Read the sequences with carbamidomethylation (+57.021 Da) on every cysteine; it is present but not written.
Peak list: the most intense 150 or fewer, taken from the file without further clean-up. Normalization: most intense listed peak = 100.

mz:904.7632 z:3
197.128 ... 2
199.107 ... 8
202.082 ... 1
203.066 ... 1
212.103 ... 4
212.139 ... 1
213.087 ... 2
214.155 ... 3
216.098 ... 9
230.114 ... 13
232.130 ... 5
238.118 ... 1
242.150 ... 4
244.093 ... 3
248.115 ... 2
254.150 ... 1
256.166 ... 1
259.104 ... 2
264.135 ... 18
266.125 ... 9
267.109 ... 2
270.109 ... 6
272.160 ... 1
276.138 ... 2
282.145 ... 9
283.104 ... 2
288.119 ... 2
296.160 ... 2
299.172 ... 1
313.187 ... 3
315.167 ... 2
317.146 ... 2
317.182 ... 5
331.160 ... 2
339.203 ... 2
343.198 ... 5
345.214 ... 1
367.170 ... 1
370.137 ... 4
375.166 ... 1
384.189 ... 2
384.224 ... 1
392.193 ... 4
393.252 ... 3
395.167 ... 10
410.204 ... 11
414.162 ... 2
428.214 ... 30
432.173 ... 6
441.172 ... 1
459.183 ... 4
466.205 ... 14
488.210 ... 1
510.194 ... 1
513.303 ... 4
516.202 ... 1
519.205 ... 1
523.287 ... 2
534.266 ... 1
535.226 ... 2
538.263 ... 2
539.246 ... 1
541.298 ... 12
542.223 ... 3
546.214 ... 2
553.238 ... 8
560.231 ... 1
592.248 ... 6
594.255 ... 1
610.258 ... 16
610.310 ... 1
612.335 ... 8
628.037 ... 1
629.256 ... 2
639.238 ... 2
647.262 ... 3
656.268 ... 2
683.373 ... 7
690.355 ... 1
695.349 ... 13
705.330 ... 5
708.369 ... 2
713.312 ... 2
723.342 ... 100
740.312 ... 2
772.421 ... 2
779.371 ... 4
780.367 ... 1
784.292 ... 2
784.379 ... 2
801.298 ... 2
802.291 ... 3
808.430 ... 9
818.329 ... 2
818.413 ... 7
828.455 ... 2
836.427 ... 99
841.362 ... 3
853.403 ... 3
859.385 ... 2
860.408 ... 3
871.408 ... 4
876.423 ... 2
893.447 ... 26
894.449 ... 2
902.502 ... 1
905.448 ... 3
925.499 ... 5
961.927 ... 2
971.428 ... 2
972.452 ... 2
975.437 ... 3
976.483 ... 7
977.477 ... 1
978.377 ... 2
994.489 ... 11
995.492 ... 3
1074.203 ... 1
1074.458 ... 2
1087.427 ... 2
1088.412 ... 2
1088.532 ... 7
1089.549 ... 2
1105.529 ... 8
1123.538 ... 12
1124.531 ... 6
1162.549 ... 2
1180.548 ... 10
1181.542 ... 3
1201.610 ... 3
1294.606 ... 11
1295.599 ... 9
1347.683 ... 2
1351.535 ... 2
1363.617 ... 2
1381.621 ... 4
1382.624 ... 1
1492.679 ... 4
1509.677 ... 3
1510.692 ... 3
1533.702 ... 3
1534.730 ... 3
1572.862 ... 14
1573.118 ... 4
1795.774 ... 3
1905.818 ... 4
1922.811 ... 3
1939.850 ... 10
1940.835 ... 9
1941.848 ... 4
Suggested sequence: GAHEASGLIGTEGNSQTSDQPTTQLAAA (confidence 0.99)
Modified residues: none; Matched intensity: 65%; Bonds covered: 14 of 27; Precursor neutral mass: 2711.268 Da; Residues the ladder does not order: G1-H3, G13-N14, S15-Q20, P21-Q24
Peaks accounted for: 199.11 (int(PT)) | 202.08 (int(NS)) | 203.07 (int(SD)) | 212.10 (int(QT-H2O)) | 214.16 (int(QL-CO)) | 216.10 (int(SQ)) | 230.11 (int(QT)) | 232.13 (y3) | 242.15 (int(QL)) | 244.09 (int(DQ)) | 248.12 (b3-H2O) | 254.15 (int(IGT-H2O)) | 256.17 (int(LAA)) | 259.10 (int(GNS)) | 266.13 (b3) | 267.11 (int(HE)) | 270.11 (int(EAS-H2O)) | 272.16 (int(IGT)) | 288.12 (int(EAS)) | 313.19 (int(QLA)) | 317.15 (int(SQT)) | 331.16 (int(TTQ)) | 343.20 (int(TQL)) | 345.21 (y4) | 367.17 (a4) | 384.22 (int(QLAA)) | 395.17 (b4) | 428.21 (int(QPTT)) | 432.17 (int(QTSD)) | 466.21 (b5) | 535.23 (b6-H2O) | 541.30 (int(PTTQL)) | 553.24 (b6) | 592.25 (b7-H2O) | 610.26 (b7) | 612.34 (int(PTTQLA)) | 695.35 (a8) | 705.33 (b8-H2O) | 723.34 (b8) | 772.42 (y8) | 808.43 (a9) | 818.41 (b9-H2O) | 836.43 (b9) | 893.45 (b10) | 894.45 (b10+i) | 961.93 (b20-H2O(2+)) | 976.48 (b11-H2O) | 994.49 (b11) | 995.49 (b11+i) | 1105.53 (b12-H2O) | 1123.54 (b12) | 1162.55 (b13-H2O) | 1294.61 (b14) | 1295.60 (b14+i) | 1363.62 (b15-H2O) | 1492.68 (b16-NH3) | 1795.77 (b19-NH3)

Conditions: Sample species: Schistosoma mansoni. Experimental condition: material: esophageal fragment; time: adult, 45 days after mouse infection. The protease used was trypsin.